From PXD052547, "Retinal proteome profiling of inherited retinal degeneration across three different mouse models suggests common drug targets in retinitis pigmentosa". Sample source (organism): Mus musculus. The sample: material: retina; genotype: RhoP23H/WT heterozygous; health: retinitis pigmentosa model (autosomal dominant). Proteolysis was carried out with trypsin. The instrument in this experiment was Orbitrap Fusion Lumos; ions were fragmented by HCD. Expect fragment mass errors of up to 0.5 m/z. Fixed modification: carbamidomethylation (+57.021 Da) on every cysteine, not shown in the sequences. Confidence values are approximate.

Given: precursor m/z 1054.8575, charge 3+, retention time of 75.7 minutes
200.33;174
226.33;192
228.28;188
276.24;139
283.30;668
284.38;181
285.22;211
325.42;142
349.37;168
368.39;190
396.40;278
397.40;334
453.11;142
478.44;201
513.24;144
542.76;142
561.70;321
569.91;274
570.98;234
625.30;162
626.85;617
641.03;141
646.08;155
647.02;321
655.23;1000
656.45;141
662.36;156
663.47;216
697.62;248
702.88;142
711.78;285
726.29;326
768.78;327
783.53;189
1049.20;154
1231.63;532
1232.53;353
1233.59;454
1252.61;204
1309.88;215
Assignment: FQEHLQLQ(deam)NLGINPANIGFSTLTM(ox)ESDK
Certainty: 0.45
Close rivals: FQEHLQLQN(deam)LGINPANIGFSTLTM(ox)ESDK (0.25); FQEHLQ(deam)LQNLGINPANIGFSTLTM(ox)ESDK (0.10); FQ(deam)EHLQLQNLGINPANIGFSTLTM(ox)ESDK (0.10)
Too few site-determining ions to place the modification firmly.
Measured neutral mass: 3161.551 Da
Fragment assignments, taking the likeliest candidate:
  349.37 y3
  478.44 y4
  625.30 y5
  726.29 y6
  1231.63 y11
  276.24 b2
  783.53 b6
  513.24 b8++
  1252.61 b10
  626.85 b10++
  1309.88 b11
  768.78 b13++
  655.23 b5 or b11++
  1049.20 prec-H2O+++
  1232.53 y11 iso1